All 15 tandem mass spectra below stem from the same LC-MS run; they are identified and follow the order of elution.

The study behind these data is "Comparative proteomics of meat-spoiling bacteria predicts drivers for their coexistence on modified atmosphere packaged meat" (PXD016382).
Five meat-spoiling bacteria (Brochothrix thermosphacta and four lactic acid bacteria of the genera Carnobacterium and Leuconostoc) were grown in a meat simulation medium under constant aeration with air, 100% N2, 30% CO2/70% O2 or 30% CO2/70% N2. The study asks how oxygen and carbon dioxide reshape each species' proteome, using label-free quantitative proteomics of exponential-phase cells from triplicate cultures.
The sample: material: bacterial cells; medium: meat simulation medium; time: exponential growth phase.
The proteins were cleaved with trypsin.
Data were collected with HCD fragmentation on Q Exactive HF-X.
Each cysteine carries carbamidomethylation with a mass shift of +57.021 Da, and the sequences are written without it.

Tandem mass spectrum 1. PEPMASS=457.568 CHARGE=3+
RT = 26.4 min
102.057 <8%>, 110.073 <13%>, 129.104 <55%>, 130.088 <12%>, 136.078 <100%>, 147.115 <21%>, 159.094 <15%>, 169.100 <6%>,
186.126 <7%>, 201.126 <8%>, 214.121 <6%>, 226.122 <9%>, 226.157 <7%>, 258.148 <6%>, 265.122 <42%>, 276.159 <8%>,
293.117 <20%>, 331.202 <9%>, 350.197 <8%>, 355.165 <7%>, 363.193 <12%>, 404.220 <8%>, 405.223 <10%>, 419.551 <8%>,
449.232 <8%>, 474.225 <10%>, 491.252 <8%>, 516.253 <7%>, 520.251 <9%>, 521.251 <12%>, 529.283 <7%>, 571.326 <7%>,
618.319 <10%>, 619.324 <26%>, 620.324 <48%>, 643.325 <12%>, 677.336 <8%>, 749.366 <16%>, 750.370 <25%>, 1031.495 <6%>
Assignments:
129.104	y1-H2O
147.115	y1
159.094	immonium W
363.193	y3
130.088	y1-NH3
474.225	y4-NH3
491.252	y4
276.159	y2
419.551	y10^3
102.057	immonium E
677.336	y5
516.253	y8^2
1031.495	y8
258.148	y2-H2O
Call: NPKPQEWQSEK, 99%
Modifications: none
Molecular formula: C60H91N17O20
Share of listed intensity explained: 30%
Protein match: Anaerobic ribonucleoside-triphosphate reductase-activating protein (nrdG, A0AAW9K8H6)
Observed mass: 1369.682 Da

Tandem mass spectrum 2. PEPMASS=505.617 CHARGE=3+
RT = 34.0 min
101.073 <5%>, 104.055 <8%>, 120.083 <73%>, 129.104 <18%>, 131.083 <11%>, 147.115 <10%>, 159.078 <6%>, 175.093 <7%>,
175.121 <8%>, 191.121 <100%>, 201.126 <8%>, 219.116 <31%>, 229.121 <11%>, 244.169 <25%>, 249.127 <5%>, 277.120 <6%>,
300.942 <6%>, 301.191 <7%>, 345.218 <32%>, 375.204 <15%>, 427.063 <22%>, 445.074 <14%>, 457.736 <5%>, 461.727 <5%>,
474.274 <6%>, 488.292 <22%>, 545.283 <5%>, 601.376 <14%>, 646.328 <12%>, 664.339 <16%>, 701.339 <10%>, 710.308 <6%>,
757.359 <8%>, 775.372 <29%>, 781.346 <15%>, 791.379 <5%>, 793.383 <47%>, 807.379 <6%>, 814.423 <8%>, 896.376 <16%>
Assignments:
488.292	y4
375.204	y3
601.376	y5
175.121	y1
301.191	y5^2
457.736	b8^2
101.073	immonium Q
Call: AKKEEAEQLLAER, 90%
Modifications: none
Molecular formula: C64H111N19O23
Share of listed intensity explained: 11%
Protein match: DNA polymerase III PolC-type (polC, A0AAW9JNV0)
Observed mass: 1513.829 Da

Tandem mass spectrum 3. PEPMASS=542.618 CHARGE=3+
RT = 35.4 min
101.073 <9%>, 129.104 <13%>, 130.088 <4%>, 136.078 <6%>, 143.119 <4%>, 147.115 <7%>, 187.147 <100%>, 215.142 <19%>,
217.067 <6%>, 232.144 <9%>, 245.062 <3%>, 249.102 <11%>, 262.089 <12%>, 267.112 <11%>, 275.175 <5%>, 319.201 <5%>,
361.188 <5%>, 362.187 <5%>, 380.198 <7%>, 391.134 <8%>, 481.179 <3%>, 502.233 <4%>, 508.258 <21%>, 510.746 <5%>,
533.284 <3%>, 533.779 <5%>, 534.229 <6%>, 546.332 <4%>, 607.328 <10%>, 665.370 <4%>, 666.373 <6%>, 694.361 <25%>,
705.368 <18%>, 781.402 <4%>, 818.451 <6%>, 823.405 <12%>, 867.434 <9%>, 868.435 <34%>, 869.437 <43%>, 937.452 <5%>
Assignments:
147.115	y1
136.078	immonium Y
319.201	y3
130.088	y1-NH3
665.370	b5
546.332	y5
Call: LKYM(+15.99)IDDGQQVTAK, 90%
Modifications: oxidation on M4
Molecular formula: C70H116N18O24S
Share of listed intensity explained: 6%
Protein match: Glucokinase (RAK27_06255, A0AAW9JSJ6)
Observed mass: 1624.832 Da

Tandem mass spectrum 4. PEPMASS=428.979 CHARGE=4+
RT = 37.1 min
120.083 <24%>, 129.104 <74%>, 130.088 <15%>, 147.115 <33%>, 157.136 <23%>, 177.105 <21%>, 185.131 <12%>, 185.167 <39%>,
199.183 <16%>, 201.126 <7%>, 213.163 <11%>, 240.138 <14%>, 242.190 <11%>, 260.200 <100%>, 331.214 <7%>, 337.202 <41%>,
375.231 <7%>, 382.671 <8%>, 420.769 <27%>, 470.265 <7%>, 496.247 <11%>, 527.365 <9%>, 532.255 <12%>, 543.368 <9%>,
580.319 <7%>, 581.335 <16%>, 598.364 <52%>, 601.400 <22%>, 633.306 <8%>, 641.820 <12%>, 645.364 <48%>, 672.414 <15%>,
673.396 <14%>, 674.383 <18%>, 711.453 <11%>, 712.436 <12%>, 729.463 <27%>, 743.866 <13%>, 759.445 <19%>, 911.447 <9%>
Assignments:
120.083	immonium F
199.183	a2
743.866	y12^2
641.820	y10^2
532.255	y4
496.247	y12^3
911.447	y7
633.306	y10-NH3^2
470.265	b8^2
Call: LLGFNEKHEINNER, 90%
Modifications: none
Molecular formula: C74H117N23O24
Share of listed intensity explained: 13%
Protein match: Global transcriptional regulator CodY (codY, A0AAW9K762)
Observed mass: 1711.887 Da
Another precursor seems to contribute: KQLIDLK/2 at m/z 429.28, with y1 147.115, y2 260.200, y3 375.231, b5 598.364, y5 601.400, b6 711.453, y6 729.463

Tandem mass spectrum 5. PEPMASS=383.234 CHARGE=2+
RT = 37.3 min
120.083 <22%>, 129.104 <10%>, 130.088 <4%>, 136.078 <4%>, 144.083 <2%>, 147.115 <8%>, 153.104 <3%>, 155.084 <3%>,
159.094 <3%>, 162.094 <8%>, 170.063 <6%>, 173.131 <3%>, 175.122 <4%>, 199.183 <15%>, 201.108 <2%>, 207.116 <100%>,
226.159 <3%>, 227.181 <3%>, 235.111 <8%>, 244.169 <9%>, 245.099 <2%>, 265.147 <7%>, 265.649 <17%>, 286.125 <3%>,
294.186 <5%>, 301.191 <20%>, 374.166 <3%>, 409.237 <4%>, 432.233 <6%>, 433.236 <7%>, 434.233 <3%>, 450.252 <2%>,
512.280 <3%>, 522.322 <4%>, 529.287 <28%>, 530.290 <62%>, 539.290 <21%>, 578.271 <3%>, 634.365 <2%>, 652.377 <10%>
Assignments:
120.083	immonium F
539.290	y5
199.183	a2
652.377	y6
147.115	y1
294.186	y2
130.088	y1-NH3
434.233	y4-H2O
634.365	y6-H2O
Call: ILSGTFK, 95%
Modifications: none
Molecular formula: C36H60N8O10
Share of listed intensity explained: 21%
Observed mass: 764.453 Da

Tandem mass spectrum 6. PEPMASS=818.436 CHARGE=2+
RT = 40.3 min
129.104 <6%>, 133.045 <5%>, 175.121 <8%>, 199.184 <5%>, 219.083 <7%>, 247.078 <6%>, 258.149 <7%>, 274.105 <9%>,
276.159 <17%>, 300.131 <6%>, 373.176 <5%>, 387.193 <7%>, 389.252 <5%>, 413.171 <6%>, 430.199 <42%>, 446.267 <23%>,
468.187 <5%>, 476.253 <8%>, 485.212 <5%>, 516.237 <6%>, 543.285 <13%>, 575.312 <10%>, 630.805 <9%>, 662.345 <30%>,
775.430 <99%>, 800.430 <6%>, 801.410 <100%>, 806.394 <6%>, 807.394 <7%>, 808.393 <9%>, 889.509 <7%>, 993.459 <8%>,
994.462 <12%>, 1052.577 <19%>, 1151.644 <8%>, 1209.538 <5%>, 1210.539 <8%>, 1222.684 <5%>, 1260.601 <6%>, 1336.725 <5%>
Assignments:
1052.577	y9
1151.644	y10
889.509	y8
129.104	y1-H2O
300.131	b3
468.187	b5-NH3
1336.725	y12
1222.684	y11
485.212	b5
Call: NGQNAVYTIDIDGKK, 90%
Modifications: none
Molecular formula: C70H114N20O25
Share of listed intensity explained: 12%
Protein match: Large ribosomal subunit protein bL25 (rplY, A0AAW9JXA6)
Observed mass: 1634.857 Da

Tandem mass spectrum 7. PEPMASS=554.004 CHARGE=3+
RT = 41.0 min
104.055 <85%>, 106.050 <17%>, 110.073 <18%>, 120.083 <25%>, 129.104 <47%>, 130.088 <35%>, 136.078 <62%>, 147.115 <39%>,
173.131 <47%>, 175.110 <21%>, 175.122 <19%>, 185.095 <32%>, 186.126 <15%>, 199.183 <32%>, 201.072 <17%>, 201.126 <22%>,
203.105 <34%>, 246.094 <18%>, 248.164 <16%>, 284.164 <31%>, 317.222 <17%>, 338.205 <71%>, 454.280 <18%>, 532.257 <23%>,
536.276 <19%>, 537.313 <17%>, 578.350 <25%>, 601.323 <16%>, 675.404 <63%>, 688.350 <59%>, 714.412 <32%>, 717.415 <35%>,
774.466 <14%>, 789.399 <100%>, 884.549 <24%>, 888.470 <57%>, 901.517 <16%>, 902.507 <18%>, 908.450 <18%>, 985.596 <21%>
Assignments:
338.205	y6^2
675.404	y6
136.078	immonium Y
717.415	y13^2
199.183	a2
578.350	y5
120.083	immonium F
884.549	b8
985.596	b9
175.122	y1
Call: IIARPYLGTPGAFKR, 90%
Modifications: none
Molecular formula: C78H126N22O18
Share of listed intensity explained: 29%
Protein match: Phosphopentomutase (deoB, A0AAW9K3T7)
Observed mass: 1658.990 Da

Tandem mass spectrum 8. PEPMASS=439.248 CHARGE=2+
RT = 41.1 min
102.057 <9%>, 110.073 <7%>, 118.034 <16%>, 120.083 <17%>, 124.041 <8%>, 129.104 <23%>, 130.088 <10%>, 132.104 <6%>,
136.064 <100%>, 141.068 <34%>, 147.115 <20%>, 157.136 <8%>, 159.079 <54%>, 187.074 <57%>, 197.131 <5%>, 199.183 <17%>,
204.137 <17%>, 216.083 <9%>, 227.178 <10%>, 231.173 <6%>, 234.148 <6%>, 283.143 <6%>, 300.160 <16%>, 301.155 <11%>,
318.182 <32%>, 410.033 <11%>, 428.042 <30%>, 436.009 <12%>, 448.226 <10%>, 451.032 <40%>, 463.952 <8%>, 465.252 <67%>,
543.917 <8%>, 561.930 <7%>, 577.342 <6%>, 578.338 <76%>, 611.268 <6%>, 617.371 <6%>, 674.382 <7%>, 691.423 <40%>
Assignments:
578.338	y5
465.252	y4
187.074	b2
159.079	a2
691.423	y6
318.182	y3
129.104	y1-H2O
147.115	y1
120.083	immonium F
204.137	y2
199.183	int. IL-CO
300.160	b3
301.155	y3-NH3
448.226	y4-NH3
227.178	int. IL
130.088	y1-NH3
102.057	immonium E
Call: GEILFNGK, 99%
Modifications: none
Molecular formula: C40H64N10O12
Share of listed intensity explained: 58%
Observed mass: 876.481 Da

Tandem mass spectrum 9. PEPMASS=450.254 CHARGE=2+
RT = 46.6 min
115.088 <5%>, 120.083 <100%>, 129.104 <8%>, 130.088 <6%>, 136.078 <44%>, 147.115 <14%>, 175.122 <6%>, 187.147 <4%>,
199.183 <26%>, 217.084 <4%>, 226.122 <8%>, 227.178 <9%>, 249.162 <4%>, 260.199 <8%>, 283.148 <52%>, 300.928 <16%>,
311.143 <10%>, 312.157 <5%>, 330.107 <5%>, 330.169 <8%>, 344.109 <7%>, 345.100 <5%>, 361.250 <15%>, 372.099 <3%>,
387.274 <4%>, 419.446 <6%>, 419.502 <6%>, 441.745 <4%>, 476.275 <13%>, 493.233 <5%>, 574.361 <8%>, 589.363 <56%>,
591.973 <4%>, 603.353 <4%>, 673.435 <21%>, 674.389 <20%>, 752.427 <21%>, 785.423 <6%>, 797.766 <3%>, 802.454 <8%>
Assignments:
120.083	immonium F
589.363	y5
283.148	a2
136.078	immonium Y
752.427	y6
361.250	y3
147.115	y1
476.275	y4
311.143	b2
260.199	y2
330.169	int. IDT
129.104	y1-H2O
130.088	y1-NH3
493.233	int. YIDT
441.745	p-NH3^2
217.084	int. DT
Call: FYIDTLK, 99%
Modifications: none
Molecular formula: C44H66N8O12
Share of listed intensity explained: 66%
Protein match: VOC family protein (RAK27_01365, A0AAW9K0J5)
Observed mass: 898.493 Da

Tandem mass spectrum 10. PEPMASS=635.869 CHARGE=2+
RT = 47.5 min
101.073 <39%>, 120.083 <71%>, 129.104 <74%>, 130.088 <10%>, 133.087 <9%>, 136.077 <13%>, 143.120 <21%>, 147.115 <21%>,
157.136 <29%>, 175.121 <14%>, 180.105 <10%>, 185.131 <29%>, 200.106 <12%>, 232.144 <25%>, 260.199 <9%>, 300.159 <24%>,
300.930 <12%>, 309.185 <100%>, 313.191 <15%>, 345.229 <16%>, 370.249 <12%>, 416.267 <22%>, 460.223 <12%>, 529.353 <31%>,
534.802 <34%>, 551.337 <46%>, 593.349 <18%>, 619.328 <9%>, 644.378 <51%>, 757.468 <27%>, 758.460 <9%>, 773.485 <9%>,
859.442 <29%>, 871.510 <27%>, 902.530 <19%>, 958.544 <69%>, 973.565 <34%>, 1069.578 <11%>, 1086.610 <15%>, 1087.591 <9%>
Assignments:
958.544	y9
644.378	y6
101.073	immonium Q
534.802	y10-H2O^2
529.353	y5
185.131	b2
157.136	a2
871.510	y8
757.468	y7
232.144	y2
300.159	int. DLA
416.267	y4
345.229	y3
1086.610	y10
313.191	b3
175.121	y1
1069.578	y10-NH3
Call: LAQSNLDLALGR, 99%
Modifications: none
Molecular formula: C54H95N17O18
Share of listed intensity explained: 46%
Observed mass: 1269.723 Da
Another precursor seems to contribute: GIKAEEISALIK/2 at m/z 636.39, with y1 147.115, y2 260.199, b4 370.249, y7 773.485, y8 902.530, y9 973.565

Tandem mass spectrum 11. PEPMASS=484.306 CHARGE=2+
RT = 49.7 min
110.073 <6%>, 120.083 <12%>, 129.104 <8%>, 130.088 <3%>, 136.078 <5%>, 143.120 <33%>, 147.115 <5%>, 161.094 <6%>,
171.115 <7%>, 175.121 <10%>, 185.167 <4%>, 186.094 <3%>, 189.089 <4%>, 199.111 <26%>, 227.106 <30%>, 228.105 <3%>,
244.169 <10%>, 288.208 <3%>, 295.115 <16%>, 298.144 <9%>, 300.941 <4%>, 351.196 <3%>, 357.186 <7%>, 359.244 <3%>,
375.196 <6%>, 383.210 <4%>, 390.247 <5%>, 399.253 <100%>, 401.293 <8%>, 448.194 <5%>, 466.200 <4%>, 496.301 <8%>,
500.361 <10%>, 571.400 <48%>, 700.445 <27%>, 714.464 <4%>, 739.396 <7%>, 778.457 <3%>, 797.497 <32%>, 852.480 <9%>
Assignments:
399.253	y7^2
571.400	y5
143.120	a2
797.497	y7
227.106	int. PE
700.445	y6
199.111	int. PE-CO
175.121	y1
500.361	y4
298.144	int. PEA
401.293	y3
171.115	b2
390.247	y7-H2O^2
288.208	y2
Call: GIPEAVLIR, 99%
Modifications: none
Molecular formula: C44H78N12O12
Share of listed intensity explained: 70%
Protein match: Putative 3-methyladenine DNA glycosylase (RAK27_05060, A0AAW9JWZ4)
Observed mass: 966.597 Da

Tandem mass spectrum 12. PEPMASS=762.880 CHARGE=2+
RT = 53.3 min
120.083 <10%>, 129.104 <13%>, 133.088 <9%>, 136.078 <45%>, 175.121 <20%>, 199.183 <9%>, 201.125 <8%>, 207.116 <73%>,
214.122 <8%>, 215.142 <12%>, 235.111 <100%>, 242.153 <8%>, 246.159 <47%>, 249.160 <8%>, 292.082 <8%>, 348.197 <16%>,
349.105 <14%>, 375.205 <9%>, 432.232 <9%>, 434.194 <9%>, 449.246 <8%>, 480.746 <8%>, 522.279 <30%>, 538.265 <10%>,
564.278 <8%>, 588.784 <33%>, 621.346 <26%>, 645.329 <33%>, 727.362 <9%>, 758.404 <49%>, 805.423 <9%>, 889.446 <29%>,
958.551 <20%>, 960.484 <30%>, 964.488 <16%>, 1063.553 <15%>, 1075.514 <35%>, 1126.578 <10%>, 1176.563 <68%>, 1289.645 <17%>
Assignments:
235.111	b2
207.116	a2
1176.563	y10
758.404	y6
246.159	y2
136.078	immonium Y
1075.514	y9
588.784	y10^2
645.329	y11^2
960.484	y8
522.279	y4
889.446	y7
621.346	y5
175.121	y1
1289.645	y11
348.197	b3
215.142	int. IT
538.265	y9^2
120.083	immonium F
375.205	y3
449.246	b4
480.746	y8^2
564.278	b5
Call: AYITDAMHVFEAR selected as M+1, 90%
Modifications: none
Molecular formula: C68H102N18O20S
Share of listed intensity explained: 80%
Observed mass: 1523.745 Da (M+1 peak)

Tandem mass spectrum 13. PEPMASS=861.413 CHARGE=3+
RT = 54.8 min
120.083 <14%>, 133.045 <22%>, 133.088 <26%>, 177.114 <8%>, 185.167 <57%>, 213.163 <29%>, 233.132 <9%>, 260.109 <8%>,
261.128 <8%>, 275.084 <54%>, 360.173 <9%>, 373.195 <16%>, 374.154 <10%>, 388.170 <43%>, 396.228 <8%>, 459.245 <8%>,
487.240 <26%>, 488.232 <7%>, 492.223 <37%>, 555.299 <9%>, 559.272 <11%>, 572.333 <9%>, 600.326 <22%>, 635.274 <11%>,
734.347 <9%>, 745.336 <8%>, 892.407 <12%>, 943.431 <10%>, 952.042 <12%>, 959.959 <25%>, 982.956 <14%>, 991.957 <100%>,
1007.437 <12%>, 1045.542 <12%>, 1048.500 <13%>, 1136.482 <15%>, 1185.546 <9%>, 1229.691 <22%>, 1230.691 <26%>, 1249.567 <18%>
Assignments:
991.957	y17^2
185.167	a2
275.084	int. CN
388.170	int. CNL
213.163	b2
487.240	b4
959.959	y17-CH4SO^2
133.045	immonium C(cam)
600.326	b5
1249.567	y10
373.195	b3
1136.482	y9
120.083	immonium F
982.956	y17-H2O^2
1048.500	y18^2
892.407	y7
1007.437	y8
559.272	y4
635.274	int. PYSGTE
374.154	int. VCN
943.431	y16^2
572.333	a5
1185.546	y20^2
233.132	int. PY-CO
745.336	y6
260.109	int. VC
459.245	a4
261.128	int. PY
Call: IVCNLPYSGTEVLEDFGEHQM(+15.99)K, 99%
Modifications: oxidation on M21
Molecular formula: C112H172N28O38S2
Share of listed intensity explained: 76%
Protein match: Phosphopentomutase (deoB, A0AAW9K3T7)
Observed mass: 2581.217 Da

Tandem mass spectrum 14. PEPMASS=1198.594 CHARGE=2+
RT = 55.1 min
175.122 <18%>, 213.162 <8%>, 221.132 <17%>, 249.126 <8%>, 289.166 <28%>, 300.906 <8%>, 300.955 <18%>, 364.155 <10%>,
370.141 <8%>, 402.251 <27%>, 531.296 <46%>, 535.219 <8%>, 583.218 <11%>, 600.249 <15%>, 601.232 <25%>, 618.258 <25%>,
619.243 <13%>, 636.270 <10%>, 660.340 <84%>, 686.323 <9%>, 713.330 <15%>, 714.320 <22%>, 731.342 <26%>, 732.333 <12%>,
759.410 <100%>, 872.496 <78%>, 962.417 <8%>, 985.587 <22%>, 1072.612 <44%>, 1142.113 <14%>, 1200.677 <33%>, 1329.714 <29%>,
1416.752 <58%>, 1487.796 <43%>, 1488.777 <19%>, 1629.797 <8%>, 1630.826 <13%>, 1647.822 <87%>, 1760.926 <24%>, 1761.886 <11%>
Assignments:
759.410	y6
1647.822	y14
660.340	y5
872.496	y7
1416.752	y12
531.296	y4
1072.612	y9
1487.796	y13
1200.677	y10
1329.714	y11
289.166	y2
402.251	y3
731.342	b7-H2O
618.258	b6-H2O
985.587	y8
175.122	y1
221.132	a2
619.243	b6-NH3
732.333	b7-NH3
636.270	b6
364.155	b3
1629.797	y14-H2O
249.126	b2
962.417	b9-H2O
535.219	b5
213.162	int. IV
Call: TFDNGTICASEQSIIVEEINR, 99%
Modifications: only the fixed ones
Molecular formula: C100H162N28O38S
Share of listed intensity explained: 80%
Protein match: Acetaldehyde dehydrogenase (Acetylating) (RAK27_04075, A0AAW9K6A1)
Observed mass: 2395.173 Da

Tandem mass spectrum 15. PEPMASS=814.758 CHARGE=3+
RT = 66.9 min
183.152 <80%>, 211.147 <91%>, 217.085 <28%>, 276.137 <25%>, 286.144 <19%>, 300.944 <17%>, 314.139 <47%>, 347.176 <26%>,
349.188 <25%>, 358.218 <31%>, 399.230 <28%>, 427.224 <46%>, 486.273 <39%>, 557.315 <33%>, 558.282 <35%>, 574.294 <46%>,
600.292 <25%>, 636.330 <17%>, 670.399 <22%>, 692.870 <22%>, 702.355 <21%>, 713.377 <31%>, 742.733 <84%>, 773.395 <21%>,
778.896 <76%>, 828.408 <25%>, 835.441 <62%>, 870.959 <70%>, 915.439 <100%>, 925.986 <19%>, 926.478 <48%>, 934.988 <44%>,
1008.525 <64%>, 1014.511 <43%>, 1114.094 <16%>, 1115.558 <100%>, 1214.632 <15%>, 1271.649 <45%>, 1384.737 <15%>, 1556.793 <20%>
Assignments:
1115.558	y10
915.439	y8
211.147	int. PL
742.733	y21^3
183.152	int. PL-CO
778.896	y15^2
870.959	y17^2
1008.525	y19^2
835.441	y16^2
926.478	b9-NH3
314.139	b3
574.294	b5
427.224	b4
1271.649	y12
934.988	y18^2
1014.511	y9
486.273	int. PLFQ
558.282	y10^2
557.315	int. PLFQA
713.377	y6
358.218	int. PLF
399.230	a4
217.085	b2
347.176	int. FQA
828.408	y7
349.188	y3
276.137	int. FQ
600.292	y5
670.399	int. PLFQAI
692.870	y13^2
702.355	b6
773.395	b7
1556.793	y15
925.986	y18-H2O^2
286.144	a3
636.330	y12^2
1384.737	y13
1214.632	y11
Call: TDPLFQAIGDLGVTVSDLNHSSR, 99%
Modifications: none
Molecular formula: C105H168N30O37
Share of listed intensity explained: 98%
Protein match: DUF948 domain-containing protein (RAK27_06810, A0AAW9JXK2)
Observed mass: 2441.252 Da